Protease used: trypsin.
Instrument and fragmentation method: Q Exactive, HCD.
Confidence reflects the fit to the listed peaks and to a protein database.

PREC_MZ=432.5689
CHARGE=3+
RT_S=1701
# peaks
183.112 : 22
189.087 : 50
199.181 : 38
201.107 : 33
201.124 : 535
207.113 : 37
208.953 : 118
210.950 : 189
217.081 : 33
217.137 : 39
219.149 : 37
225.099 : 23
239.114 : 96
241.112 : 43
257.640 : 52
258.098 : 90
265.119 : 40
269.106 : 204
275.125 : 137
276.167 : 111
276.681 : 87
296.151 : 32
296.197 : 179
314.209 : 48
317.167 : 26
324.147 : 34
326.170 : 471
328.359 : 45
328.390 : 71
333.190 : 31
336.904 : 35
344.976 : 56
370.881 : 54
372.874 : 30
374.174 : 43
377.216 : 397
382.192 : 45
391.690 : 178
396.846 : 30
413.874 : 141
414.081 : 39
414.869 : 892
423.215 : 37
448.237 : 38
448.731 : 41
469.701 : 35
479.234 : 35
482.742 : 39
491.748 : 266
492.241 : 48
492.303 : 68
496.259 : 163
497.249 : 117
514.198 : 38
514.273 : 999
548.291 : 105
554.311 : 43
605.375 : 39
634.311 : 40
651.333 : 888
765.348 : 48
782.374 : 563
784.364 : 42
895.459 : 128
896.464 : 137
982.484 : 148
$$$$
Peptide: SLLSLMHHTTR 99%
Monoisotopic mass: 1294.6816 Da
Fragment assignments:
b2-H2O+ 183.11
b2+ 201.12
int HT 239.11
int MH-CO 241.11
y4++ 257.64
int MH 269.11
int HH 275.13
y2+ 276.17
b3-H2O+ 296.20
b3+ 314.21
y5-H2O++ 317.17
y5++ 326.17
y3+ 377.22
int LMH 382.19
y6++ 391.69
y7++ 448.24
y8-H2O++ 482.74
y8++ 491.75
y4-H2O+ 496.26
y4-NH3+ 497.25
y4+ 514.27
y9++ 548.29
y5-NH3+ 634.31
y5+ 651.33
y6-NH3+ 765.35
y6+ 782.37
y7+ 895.46
y7+ 13C 896.46
y8+ 982.48